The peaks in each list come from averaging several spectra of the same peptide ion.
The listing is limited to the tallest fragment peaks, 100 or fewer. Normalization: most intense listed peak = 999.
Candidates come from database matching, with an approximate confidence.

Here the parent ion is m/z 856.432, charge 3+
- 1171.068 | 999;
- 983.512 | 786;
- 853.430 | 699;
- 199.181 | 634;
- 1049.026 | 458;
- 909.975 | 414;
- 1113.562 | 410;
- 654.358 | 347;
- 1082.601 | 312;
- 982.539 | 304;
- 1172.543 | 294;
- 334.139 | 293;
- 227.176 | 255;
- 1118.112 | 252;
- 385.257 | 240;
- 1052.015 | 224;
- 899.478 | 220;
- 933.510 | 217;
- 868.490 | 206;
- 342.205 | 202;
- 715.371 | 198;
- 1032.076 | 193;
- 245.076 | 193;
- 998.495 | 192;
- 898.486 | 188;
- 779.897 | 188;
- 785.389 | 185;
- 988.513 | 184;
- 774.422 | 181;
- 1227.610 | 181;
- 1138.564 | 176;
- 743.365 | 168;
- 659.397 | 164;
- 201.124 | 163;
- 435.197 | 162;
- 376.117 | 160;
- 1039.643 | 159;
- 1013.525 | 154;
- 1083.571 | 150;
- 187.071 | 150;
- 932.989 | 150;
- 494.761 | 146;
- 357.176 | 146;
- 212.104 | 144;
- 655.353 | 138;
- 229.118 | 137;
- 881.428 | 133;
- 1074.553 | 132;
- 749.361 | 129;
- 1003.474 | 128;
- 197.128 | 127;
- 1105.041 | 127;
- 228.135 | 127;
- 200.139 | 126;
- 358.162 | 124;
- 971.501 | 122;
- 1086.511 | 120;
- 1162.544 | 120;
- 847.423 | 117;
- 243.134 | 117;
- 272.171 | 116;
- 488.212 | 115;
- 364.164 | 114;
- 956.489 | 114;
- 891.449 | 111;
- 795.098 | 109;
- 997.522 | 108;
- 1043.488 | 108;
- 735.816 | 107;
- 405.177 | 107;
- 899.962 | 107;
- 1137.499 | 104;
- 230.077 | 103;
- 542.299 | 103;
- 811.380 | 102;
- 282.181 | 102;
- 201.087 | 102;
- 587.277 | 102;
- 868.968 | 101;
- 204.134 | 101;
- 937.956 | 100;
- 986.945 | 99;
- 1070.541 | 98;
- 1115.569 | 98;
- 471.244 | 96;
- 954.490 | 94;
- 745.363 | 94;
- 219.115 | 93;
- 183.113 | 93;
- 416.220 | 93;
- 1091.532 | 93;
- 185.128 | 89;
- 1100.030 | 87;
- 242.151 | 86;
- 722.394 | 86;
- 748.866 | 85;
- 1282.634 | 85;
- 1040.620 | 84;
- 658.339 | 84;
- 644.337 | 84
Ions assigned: 659.397 y5 | 774.422 y6 | 988.513 y8 | 494.761 y8++ | 658.339 y11++ | 715.371 y12++ | 779.897 y13++ | 853.430 y14++ | 909.975 y15++ | 983.512 y16++ | 1049.026 y17++ | 1113.562 y18++ | 1171.068 y19++ | 1227.610 y20++ | 227.176 b2 | 342.205 b3 | 471.244 b4 | 749.361 b6 | 1138.564 b9 | 971.501 y8-NH3 | 1086.511 y9-NH3 | 1105.041 y18-NH3++ | 1162.544 y19-NH3++ | 199.181 a2 | 357.176 ENL internal | 358.162 IDE internal | 376.117 DEM internal
Top hit: IIDEMFLFENLVDVDDRSIQR
Confidence: near certain
Formula: C113H179N29O37S
Monoisotopic mass: 2566.2737 Da
Matched intensity: 42%
Protein match: Flagellar motor switch protein FliG (fliG, P0ABZ1)
Residues: 229-249
Protein's organism: Escherichia coli
Order taken from the database: L11-D13, V14-D15, R17-R21

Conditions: Origin (species): Escherichia coli. The fragmentation method was HCD.